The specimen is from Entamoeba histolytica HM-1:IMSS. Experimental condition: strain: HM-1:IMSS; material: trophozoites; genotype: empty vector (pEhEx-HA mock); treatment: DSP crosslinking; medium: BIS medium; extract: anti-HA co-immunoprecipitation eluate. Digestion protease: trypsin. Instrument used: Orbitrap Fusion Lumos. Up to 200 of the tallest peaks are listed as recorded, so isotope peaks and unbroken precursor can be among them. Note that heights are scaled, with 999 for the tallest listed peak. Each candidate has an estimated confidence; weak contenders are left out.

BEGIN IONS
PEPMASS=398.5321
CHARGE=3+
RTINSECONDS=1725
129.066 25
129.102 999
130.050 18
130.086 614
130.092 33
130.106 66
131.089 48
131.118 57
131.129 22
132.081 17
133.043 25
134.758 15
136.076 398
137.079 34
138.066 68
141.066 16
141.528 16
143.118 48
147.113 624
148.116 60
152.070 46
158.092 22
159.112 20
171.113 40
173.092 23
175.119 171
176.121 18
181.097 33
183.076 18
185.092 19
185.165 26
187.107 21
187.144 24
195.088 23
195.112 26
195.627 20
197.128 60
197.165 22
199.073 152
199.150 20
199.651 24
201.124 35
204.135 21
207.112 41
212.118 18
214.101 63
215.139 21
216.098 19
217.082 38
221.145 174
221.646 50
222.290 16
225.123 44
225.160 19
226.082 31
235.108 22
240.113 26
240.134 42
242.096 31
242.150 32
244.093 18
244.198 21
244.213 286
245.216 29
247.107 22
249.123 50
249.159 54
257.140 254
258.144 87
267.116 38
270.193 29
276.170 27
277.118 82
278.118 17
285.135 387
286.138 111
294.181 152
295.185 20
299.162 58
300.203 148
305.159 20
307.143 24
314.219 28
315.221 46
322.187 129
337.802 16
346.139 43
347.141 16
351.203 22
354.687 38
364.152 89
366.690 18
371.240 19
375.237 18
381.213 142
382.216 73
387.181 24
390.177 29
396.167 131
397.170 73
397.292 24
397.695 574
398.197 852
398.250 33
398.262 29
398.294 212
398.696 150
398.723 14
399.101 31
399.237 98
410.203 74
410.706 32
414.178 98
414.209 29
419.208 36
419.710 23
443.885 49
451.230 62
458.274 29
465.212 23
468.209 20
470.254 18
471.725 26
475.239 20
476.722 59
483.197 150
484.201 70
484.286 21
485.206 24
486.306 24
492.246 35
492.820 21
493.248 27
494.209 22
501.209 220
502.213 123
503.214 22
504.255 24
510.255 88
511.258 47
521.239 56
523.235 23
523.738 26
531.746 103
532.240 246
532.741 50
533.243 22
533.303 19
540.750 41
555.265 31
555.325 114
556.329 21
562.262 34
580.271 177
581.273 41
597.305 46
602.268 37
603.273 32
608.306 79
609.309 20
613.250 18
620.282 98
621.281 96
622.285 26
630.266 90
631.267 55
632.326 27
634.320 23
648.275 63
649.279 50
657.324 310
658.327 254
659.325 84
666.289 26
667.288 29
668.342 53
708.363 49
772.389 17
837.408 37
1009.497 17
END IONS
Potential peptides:
1. LQDEKEEFR (prob. 90%)
PTMs: none
Elemental formula: C51H80N14O19
Monoisotopic mass: 1192.5724 Da
Share of listed intensity explained: 11%
Protein match: Uncharacterized protein (EHI_030150, C4M449)
Taxon: Entamoeba histolytica
Measured neutral mass: 1192.574 Da
Peaks accounted for: y1-17 158.09, y1 175.12, y1 iso1 176.12, b2-17 225.12, b2 242.15, y2-17 305.16, y2 322.19, y5^2+ 354.69, y6-18^2+ 410.20, y6-18^2+ iso1 410.71, y6^2+ 419.21, y6^2+ iso1 419.71, y3 451.23, b4-18 468.21, y7^2+ 476.72, y8-18^2+ 531.75, y8-17^2+ 532.24, y8-17^2+ iso1 532.74, y8-17^2+ iso2 533.24, y8^2+ 540.75, y4-18 562.26, y4 580.27, y4 iso1 581.27, y5 708.36, y6 837.41